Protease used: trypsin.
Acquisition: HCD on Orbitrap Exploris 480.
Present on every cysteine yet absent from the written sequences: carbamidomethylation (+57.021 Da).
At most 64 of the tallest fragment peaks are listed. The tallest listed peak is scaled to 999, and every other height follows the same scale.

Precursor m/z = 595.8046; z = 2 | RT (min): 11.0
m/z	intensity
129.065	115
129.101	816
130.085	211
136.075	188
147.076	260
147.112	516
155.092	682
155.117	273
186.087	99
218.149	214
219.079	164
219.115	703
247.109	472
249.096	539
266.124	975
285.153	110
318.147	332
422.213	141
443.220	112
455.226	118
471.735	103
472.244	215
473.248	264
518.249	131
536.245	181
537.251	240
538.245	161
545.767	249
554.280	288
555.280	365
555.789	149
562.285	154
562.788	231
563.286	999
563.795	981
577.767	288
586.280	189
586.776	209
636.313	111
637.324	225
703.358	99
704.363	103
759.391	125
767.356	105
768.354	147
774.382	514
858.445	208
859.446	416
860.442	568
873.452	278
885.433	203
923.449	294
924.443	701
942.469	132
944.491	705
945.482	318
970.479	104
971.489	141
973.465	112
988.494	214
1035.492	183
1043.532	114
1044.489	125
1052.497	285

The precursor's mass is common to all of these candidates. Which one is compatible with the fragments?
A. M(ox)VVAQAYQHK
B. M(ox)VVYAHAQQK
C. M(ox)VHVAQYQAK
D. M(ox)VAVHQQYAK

D - M(ox)VAVHQQYAK. b and y ions with a match: 5 for A, 4 for B, 8 for C and 10 for D.

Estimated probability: 0.99
Ion assignments: 129.101 is y1-H2O; 130.085 is y1-NH3; 136.075 is Y immonium; 147.112 is y1; 218.149 is y2; 219.115 is a2; 247.109 is b2; 318.147 is b3; 554.280 is b5; 637.324 is y5; 774.382 is y6; 873.452 is y7; 944.491 is y8; 1044.489 is b9